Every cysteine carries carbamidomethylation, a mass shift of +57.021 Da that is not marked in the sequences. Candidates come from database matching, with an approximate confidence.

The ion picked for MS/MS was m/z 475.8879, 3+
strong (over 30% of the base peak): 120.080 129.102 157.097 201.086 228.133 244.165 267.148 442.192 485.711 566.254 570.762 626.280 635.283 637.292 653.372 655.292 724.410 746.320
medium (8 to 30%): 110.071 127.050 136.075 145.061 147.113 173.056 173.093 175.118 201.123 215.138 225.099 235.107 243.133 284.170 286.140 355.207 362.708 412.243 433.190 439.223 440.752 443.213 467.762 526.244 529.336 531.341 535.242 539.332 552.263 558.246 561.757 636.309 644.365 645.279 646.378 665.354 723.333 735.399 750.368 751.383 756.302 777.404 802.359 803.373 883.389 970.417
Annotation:
129.102 a1+
570.762 y10++
635.283 y11++
157.097 b1+
746.320 y6+
485.711 y8++
442.192 y7++
626.280 b11++
535.242 y9++
970.417 y8+
175.118 y1+
645.279 y5+
561.757 y10-H2O++
110.071 immonium H
443.213 y3+
433.190 y7-H2O++
286.140 b2+
883.389 y7+
526.244 y9-H2O++
558.246 y4+
Candidate sequences: {"[Carbamyl]-LEAVSHTSDMHR": 0.85}
Calculated monoisotopic mass: 1424.6467 Da
Intensity explained: 38%
Bond coverage: 10 of 11
Protein: Adenylyl cyclase-associated protein 1 (CAP1, Q01518)
Protein's organism: Homo sapiens
Measured neutral mass: 1424.642 Da
Residues the ladder does not order: M10-H11

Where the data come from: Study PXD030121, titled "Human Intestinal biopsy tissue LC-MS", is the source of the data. The biological source of the sample is Homo sapiens. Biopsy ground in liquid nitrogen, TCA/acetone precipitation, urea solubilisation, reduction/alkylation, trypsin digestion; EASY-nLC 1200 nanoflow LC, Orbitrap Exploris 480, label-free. The proteins had been digested by trypsin. MS instrument: Orbitrap Exploris 480 | fragmentation: HCD.